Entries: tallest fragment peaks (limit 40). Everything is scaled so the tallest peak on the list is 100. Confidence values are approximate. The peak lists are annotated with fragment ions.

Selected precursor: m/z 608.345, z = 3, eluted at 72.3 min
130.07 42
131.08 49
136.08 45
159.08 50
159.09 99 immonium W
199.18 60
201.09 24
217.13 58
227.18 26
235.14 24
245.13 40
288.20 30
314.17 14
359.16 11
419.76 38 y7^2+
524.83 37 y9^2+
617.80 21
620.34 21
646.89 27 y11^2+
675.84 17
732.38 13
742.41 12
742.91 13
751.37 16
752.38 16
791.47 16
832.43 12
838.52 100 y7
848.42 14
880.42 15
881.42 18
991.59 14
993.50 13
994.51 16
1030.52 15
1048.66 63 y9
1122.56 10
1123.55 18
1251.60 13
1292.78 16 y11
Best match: WSSGLPFPIPPREVIK
Confidence: 0.60
Measured neutral mass: 1822.013 Da

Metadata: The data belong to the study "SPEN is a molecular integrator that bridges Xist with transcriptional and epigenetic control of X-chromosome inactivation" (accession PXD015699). The biological source of the sample is Mus musculus. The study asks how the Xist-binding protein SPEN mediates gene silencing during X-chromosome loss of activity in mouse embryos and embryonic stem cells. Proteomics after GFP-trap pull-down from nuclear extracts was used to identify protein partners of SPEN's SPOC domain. Sample conditions: material: nuclear extract; extract: GFP-trap immunoprecipitate. For digestion, trypsin was used. Recorded with HCD fragmentation (instrument: Q Exactive HF-X).